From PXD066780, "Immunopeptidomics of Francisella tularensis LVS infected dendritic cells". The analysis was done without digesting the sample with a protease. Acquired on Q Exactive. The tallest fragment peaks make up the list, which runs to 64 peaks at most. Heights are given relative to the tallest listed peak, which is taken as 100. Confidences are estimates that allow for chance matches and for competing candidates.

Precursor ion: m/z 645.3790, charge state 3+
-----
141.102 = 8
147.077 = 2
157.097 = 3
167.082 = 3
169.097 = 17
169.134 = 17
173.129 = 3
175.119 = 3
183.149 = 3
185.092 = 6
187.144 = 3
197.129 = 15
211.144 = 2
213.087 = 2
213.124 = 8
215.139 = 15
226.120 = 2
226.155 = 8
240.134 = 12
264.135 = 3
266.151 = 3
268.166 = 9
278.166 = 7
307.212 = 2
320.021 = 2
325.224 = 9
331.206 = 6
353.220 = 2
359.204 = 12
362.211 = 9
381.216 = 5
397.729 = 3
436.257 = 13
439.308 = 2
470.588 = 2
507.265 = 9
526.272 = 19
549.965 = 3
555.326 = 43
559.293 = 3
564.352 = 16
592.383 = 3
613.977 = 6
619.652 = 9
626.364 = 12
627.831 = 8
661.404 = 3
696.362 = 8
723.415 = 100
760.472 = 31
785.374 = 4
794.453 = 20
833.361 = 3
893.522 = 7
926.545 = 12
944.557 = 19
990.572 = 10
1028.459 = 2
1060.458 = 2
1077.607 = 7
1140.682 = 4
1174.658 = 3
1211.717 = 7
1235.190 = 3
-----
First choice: KPVPAAPVPSPVAPAPVPSR, probability 0.99
Elemental formula: C90H148N24O23
Monoisotopic mass: 1933.1149 Da
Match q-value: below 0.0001
Protein: Jupiter microtubule associated homolog 1 (Jpt1, P97825)
Residues: 122-141
Protein's organism: Mus musculus
Observed mass: 1933.115 Da
Order taken from the database: K1-P2, P4-A6, P16-V17, P18-S19
Peak assignments: y1 175.119, y3 359.204, y5 555.326, y5^2+ 278.166, y6 626.364, y7 723.415, y7^2+ 362.211, y8 794.453, y8^2+ 397.729, y9 893.522, y10 990.572, y11 1077.607, y12 1174.658, b2 226.155, b3 325.224, b6 564.352, b7 661.404, b7^2+ 331.206, b8 760.472, b10 944.557, b12 1140.682, b13 1211.717, b3-18 307.212, b10-18 926.545, int. PA-28 141.102, int. PS-28 157.097, int. PS-18 167.082, int. PA 169.097, int. PV-28 169.134, int. PS 185.092, int. PV 197.129, int. PAA 240.134, int. PAP 266.151, int. VPA 268.166, int. PVPS 381.216, int. PVPAA 436.257